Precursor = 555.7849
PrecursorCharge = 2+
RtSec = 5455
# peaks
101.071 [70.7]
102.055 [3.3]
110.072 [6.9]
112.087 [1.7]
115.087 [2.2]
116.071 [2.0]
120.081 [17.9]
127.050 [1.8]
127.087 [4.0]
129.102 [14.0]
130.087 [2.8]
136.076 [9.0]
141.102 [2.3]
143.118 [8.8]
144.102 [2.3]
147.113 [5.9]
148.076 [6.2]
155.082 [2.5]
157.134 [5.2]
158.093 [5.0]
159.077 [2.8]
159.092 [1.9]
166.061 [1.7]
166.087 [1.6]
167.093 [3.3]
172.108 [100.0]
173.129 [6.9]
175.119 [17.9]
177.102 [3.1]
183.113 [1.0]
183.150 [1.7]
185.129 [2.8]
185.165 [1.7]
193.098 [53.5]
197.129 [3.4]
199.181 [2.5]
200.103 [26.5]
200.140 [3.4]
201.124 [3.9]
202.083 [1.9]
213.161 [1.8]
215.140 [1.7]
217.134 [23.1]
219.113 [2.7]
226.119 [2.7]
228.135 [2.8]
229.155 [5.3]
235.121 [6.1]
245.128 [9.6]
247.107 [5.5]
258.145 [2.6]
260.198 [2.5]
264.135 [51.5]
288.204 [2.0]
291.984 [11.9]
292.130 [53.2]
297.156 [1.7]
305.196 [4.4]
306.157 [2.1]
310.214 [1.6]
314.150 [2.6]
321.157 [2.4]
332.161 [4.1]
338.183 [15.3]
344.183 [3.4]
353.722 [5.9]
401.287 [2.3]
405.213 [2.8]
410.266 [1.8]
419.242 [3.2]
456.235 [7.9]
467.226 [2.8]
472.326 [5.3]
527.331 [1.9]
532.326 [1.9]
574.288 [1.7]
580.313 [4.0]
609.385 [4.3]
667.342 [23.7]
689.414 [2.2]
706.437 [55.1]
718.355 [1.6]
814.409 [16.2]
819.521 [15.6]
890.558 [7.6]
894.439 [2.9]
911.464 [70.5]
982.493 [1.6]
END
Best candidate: [+57.0215]-AAPFSLEYR - moderate
Marked peaks: 101.071 [a1] | 102.055 [Imm-E] | 112.087 [Imm-R-NH3] | 120.081 [Imm-F] | 136.076 [Imm-Y] | 158.093 [y1-NH3] | 172.108 [a2] | 173.129 [SL-CO internal] | 175.119 [y1] | 183.113 [SL-H2O internal] | 200.103 [b2] | 201.124 [SL internal] | 217.134 [PF-CO internal] | 245.128 [PF internal] | 297.156 [b3] | 314.150 [PFS-H2O internal] | 321.157 [y2-NH3] | 332.161 [PFS internal] | 338.183 [y2] | 456.235 [y7++] | 467.226 [y3] | 574.288 [PFSLE internal] | 580.313 [y4] | 667.342 [y5] | 814.409 [y6] | 894.439 [y7-NH3] | 911.464 [y7] | 982.493 [y8]

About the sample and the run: The biological source of the sample is Homo sapiens. Conditions of this sample: material: skin stratum corneum (tape strip); clinical group: actinic keratosis lesion. Enzyme: trypsin. MS/MS on Q Exactive, fragmentation by HCD.